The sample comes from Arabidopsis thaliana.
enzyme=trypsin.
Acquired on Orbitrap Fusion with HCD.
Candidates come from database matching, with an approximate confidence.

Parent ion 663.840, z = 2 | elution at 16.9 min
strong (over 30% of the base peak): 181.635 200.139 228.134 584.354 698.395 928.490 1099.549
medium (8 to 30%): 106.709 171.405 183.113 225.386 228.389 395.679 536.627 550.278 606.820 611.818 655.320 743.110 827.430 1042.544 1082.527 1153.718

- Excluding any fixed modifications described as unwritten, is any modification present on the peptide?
  No modifications to list.

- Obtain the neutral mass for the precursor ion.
  Taking the proton mass 1.00728 off the m/z and then multiplying by 2 gives 1325.665 Da.

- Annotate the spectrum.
  584.354 -> y5, 698.395 -> y6, 827.430 -> y7, 928.490 -> y8, 1099.549 -> y10, 550.278 -> y10++, 606.820 -> y11++, 228.134 -> b2, 1082.527 -> y10-NH3, 200.139 -> a2

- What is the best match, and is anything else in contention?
  NLGNTENPRPSK
Confidence: 99%
Close rivals: none

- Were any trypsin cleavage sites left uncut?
  No site was missed.